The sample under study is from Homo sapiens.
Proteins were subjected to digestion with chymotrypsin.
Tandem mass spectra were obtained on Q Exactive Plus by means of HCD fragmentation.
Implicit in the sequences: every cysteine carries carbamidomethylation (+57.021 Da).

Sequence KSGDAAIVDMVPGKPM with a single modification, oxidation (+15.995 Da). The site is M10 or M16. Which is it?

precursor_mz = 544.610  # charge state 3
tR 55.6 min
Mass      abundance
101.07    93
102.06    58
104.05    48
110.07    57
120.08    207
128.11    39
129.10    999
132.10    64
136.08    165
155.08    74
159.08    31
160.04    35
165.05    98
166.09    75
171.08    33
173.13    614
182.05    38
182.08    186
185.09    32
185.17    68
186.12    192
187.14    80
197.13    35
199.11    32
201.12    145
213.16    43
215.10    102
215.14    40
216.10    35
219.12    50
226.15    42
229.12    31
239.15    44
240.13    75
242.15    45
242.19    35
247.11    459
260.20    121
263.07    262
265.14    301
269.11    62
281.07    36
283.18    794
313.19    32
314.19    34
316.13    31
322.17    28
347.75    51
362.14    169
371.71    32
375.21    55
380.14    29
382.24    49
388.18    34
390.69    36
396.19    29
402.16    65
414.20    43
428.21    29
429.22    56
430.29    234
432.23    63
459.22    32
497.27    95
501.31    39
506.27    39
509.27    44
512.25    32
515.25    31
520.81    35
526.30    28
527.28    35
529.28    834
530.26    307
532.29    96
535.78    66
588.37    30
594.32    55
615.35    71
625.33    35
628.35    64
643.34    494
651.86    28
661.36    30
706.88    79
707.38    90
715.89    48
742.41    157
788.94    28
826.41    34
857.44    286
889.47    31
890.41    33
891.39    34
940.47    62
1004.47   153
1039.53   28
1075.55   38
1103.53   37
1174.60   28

The modification is located at M10, i.e. KSGDAAIVDM[Oxidation]VPGKPM. A fit to y2 at 247.11, y5²⁺ at 265.14 and y5 at 529.28 is obtained with M10 and not with M16.

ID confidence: 99%
Fragment matches:
M immonium 104.05
b2-NH3 199.11
y2 247.11
y5²⁺ 265.14
internal PGK 283.18
b7²⁺ 322.17
internal VDM[Oxidation] 362.14
b8²⁺ 371.71
y3 375.21
internal VPGK 382.24
b4 388.18
b9²⁺ 429.22
y4 432.23
b5 459.22
b6-H2O 512.25
y5 529.28
a7 615.35
b7-H2O 625.33
y6 628.35
b7 643.34
b8 742.41
b9 857.44
y8 890.41
b10-CH4SO 940.47
b10 1004.47
a11 1075.55
b11 1103.53